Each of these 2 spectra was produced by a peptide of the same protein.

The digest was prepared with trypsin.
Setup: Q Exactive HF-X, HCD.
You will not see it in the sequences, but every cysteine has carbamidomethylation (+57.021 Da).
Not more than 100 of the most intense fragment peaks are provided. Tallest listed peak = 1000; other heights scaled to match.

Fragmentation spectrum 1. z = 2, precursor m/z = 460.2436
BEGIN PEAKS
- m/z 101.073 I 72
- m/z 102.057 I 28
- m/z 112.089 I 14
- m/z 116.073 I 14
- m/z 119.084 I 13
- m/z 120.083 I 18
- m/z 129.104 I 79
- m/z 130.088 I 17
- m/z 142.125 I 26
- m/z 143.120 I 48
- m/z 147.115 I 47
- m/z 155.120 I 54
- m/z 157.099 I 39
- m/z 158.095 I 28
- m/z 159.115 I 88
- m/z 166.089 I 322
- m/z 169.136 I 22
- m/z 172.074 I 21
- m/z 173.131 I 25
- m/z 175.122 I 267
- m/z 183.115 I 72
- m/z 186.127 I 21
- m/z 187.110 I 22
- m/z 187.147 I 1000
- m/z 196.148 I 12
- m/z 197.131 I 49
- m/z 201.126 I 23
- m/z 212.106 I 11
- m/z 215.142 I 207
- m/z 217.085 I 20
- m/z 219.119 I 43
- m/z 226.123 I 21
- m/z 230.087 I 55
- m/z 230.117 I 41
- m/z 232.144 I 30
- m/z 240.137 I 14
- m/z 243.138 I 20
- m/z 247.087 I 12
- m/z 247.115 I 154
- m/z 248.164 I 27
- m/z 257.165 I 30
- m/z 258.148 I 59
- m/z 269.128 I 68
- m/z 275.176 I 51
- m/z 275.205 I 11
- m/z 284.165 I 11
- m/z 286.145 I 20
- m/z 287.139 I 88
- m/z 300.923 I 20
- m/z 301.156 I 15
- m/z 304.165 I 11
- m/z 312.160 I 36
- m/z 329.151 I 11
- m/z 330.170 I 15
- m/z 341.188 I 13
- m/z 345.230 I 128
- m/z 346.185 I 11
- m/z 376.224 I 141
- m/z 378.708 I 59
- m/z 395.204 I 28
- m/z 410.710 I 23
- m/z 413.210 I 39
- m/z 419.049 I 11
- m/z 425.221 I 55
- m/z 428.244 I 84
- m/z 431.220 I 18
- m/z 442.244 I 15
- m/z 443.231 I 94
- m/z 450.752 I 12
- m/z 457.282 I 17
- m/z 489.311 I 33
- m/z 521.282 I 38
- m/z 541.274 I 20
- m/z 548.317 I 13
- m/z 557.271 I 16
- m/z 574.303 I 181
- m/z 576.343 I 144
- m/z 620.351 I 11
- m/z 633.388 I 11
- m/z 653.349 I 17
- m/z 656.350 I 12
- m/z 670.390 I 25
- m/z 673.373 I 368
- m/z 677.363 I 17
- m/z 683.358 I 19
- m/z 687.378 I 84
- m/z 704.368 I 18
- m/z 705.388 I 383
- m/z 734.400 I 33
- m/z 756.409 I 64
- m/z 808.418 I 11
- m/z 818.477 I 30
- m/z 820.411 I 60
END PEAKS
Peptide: VM(+15.99)VNDLGR (prob. 0.99)
Peaks accounted for: immonium R-NH3 at 112.089; y1-NH3 at 158.095; y1 at 175.122; b2-CH4SO at 183.115; a2 at 219.119; y2 at 232.144; b2 at 247.115; int(DLG) at 286.145; int(VND) at 329.151; y3 at 345.230; b3 at 346.185; y7-CH4SO(2+) at 378.708; y7(2+) at 410.710; precursor-CH4SO(2+) at 428.244; y4-H2O at 442.244; y4-NH3 at 443.231; y5-NH3 at 557.271; y5 at 574.303; y6-NH3 at 656.350; y6 at 673.373; y7-CH4SO at 756.409; y7 at 820.411
Apparently also in the isolation window: TLESITQK [z=2] - y1 at 147.115; b2 at 215.142; y2 at 275.176; y3 at 376.224; b4 at 431.220; y4 at 489.311; y5 at 576.343; y6 at 705.388; y7 at 818.477

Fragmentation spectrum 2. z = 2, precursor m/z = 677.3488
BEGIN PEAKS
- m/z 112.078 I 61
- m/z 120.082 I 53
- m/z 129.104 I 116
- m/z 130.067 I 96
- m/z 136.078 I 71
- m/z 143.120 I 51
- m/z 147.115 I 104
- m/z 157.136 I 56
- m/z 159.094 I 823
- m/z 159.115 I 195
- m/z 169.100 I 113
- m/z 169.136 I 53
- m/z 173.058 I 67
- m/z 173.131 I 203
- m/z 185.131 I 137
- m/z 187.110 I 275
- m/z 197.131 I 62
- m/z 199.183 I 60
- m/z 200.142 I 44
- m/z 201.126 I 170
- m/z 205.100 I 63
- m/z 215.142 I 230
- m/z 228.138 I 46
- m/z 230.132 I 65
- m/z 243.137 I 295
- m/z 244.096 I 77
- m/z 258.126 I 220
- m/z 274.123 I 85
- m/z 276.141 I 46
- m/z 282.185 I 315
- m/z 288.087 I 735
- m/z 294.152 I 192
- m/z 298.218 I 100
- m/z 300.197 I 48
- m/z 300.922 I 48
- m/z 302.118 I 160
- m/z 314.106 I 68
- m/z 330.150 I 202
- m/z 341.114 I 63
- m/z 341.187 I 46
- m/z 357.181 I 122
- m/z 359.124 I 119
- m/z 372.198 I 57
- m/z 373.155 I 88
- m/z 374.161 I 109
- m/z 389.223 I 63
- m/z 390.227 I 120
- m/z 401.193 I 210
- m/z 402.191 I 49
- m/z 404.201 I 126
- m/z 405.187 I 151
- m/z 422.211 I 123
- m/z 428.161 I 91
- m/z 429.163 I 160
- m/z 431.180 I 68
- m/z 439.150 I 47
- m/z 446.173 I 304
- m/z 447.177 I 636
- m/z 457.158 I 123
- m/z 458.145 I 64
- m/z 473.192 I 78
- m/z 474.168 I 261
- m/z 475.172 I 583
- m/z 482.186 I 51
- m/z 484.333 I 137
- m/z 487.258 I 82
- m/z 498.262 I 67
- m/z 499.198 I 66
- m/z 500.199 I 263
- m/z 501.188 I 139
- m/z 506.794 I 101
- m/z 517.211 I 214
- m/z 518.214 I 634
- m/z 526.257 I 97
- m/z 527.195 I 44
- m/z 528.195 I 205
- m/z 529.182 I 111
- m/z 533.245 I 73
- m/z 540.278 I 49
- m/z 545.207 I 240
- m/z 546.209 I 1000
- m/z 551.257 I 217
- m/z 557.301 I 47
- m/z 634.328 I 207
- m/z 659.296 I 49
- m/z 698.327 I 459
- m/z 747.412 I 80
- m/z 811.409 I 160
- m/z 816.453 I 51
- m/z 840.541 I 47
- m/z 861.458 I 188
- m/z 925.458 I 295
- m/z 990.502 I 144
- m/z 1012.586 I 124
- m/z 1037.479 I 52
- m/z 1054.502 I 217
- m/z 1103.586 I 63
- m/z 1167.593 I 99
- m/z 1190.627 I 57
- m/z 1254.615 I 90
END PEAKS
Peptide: VSLENLFEQM(+15.99)K (prob. 0.99)
Peaks accounted for: immonium F at 120.082; y1-H2O at 129.104; y1 at 147.115; a2 at 159.115; b2-H2O at 169.100; b2 at 187.110; y2-H2O at 276.141; b3-H2O at 282.185; y2 at 294.152; b3 at 300.197; int(LEN) at 357.181; y3-H2O at 404.201; y3-NH3 at 405.187; y3 at 422.211; y4-CH4SO at 487.258; b5-NH3 at 526.257; y4-H2O at 533.245; y4 at 551.257; y5-CH4SO at 634.328; y5 at 698.327; y6-CH4SO at 747.412; y6 at 811.409; y7-CH4SO at 861.458; y7 at 925.458; y8-CH4SO at 990.502; y8-NH3 at 1037.479; y8 at 1054.502; y9-CH4SO at 1103.586; y9 at 1167.593; y10-CH4SO at 1190.627; y10 at 1254.615

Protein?
Translation initiation factor IF-2 (infB, A0A1D2K5S3, Brochothrix thermosphacta).

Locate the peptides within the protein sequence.
VMVNDLGR (494-501), VSLENLFEQMK (558-568).

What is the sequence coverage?
The covered part amounts to 19 of 777 residues (2%).